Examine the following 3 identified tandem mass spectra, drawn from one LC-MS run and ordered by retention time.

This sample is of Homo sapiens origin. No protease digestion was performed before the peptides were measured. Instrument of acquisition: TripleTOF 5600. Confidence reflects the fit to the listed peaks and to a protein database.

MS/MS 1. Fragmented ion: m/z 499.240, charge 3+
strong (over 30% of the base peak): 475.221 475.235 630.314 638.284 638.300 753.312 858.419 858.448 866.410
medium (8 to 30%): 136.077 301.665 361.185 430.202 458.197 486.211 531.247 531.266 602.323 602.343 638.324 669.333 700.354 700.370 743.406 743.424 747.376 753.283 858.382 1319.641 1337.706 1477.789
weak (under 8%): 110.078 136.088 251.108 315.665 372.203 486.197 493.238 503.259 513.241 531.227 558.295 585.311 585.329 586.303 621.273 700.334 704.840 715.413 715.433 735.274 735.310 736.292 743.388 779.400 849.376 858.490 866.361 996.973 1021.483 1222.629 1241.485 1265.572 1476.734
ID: SADRTVIDYNGER [very high, 99%]
Explained intensity: 61%
Backbone bonds with an ion: 10 of 12
Taxon: Homo sapiens
Residues the ladder does not order: G11-R13
Ion assignments:
imm. Y	136.08
b6++	315.67
y3	361.19
b7++	372.20
b4	430.20
y4-NH3	458.20
y4	475.22
parent-H2O+++	493.24
a5	503.26
b5-H2O	513.24
b5	531.25
a6	602.32
y5-NH3	621.27
b6	630.31
y5	638.28
y11++	669.33
y12++	704.84
a7	715.41
y6-H2O	735.31
y6-NH3	736.29
b7	743.41
y6	753.31
y7-NH3	849.38
b8	858.42
y7	866.41
b9	1021.48
y10	1222.63
y11-H2O	1319.64

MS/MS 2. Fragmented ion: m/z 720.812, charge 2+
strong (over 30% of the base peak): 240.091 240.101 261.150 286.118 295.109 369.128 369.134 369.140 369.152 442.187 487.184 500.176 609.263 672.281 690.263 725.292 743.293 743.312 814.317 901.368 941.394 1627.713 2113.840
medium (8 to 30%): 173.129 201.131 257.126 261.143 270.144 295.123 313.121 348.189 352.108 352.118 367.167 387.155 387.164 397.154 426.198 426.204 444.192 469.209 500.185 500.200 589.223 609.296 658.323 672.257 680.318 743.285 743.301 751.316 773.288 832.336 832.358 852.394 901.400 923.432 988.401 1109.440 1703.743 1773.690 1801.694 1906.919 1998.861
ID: EQEMATAASSSSLE [very high, 99%]
Explained intensity: 31%
Backbone bonds with an ion: 8 of 13
Residues the ladder does not order: E1-E3, L13-E14
Ion assignments:
b2-H2O	240.10
y2	261.14
y3	348.19
b3-H2O	369.14
b3	387.16
b4-H2O	500.19
b5	589.22
y6	609.26
b6-H2O	672.26
y7	680.32
b6	690.26
b7-H2O	743.30
b8-H2O	814.32
b8	832.36
y9	852.39
b9-H2O	901.37
y10	923.43
b10-H2O	988.40

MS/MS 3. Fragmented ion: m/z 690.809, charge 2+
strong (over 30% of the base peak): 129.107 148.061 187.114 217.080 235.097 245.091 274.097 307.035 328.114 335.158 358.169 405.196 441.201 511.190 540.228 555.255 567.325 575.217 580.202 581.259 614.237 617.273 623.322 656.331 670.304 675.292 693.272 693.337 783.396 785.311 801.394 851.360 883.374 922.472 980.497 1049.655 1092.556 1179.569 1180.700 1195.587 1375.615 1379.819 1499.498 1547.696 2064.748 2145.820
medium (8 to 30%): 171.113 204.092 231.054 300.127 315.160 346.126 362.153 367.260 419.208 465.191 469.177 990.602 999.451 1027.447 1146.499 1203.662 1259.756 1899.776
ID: LDEATSALDTESE [very high, 98%]
Explained intensity: 29%
Backbone bonds with an ion: 8 of 12
Residues the ladder does not order: L1-E3, A4-T5, T10-E11
Ion assignments:
y1	148.06
y2-H2O	217.08
y2	235.10
y3-H2O	346.13
b3	358.17
y4	465.19
y5	580.20
b6	617.27
b7-H2O	670.30
y6-H2O	675.29
y6	693.27
b8-H2O	783.40
b8	801.39
y8	851.36
b10-H2O	999.45
b11	1146.50